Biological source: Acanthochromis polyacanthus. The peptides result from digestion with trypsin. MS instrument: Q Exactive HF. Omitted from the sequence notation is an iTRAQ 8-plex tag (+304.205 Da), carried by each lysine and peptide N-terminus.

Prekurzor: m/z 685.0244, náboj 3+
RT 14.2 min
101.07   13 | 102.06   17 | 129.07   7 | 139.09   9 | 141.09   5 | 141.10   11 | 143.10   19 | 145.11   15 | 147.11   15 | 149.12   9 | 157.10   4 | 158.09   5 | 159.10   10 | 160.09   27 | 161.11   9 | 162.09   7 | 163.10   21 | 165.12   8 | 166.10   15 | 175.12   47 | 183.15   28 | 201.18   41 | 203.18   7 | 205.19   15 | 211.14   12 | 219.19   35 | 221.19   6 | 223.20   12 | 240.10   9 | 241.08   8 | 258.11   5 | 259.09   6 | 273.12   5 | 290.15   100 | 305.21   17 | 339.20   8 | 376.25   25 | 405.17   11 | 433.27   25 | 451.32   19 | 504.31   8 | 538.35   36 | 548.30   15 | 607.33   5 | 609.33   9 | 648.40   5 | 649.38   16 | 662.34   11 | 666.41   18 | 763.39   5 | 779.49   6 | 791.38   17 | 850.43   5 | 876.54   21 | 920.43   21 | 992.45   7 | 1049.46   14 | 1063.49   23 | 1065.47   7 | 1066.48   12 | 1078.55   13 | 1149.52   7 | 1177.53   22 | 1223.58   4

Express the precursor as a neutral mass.
That works out to 2052.051 Da: (m/z − 1.00728) × 3.

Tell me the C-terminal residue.
K = lysine.

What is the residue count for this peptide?
12 residues in total.

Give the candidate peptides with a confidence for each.
#1 QDNEEEQPLQSK 99%

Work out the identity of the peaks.
101.07: imm(Q); 102.06: imm(E); 305.21: cleaved tag; 339.20: int. QPL; 433.27: b1; 451.32: y1; 538.35: y2; 548.30: b2; 648.40: y3-H2O; 649.38: y3-NH3; 662.34: b3; 666.41: y3; 779.49: y4; 791.38: b4; 876.54: y5; 920.43: b5; 1049.46: b6; 1177.53: b7

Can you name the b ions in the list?
b1, b2, b3, b4, b5, b6 and b7.

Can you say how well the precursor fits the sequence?
That is an error of -3.5 ppm, since the calculated m/z is 685.0268.

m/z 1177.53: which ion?
m/z 1177.53 is b7: the first 7 residues (QDNEEEQ), charge 1+.

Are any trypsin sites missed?
There are none.